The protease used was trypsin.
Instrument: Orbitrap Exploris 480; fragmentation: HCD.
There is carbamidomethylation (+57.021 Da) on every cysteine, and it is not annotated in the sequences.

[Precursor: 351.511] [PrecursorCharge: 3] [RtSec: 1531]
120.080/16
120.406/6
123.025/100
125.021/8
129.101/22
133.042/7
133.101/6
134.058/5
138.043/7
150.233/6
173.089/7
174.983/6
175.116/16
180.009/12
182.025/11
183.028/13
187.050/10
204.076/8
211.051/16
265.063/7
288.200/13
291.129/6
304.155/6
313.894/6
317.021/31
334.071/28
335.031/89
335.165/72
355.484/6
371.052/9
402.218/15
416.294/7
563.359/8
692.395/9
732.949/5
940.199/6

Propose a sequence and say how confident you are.
* CAEEFKLR	99%

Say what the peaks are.
175.116 (y1), 288.200 (y2), 416.294 (y3), 563.359 (y4), 692.395 (y5), 402.218 (y6-H2O++), 133.042 (a1), 204.076 (a2), 120.080 (imm(F))

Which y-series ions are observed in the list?
y1, y2, y3, y4 and y5.

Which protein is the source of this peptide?
Large ribosomal subunit protein eL21z/eL21y (RPL21A, Q43291), residues 101 to 108; number of other genes with the same peptide: 4.

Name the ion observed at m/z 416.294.
m/z 416.294 is labelled y3, which refers to the last 3 residues (KLR), charge 1+.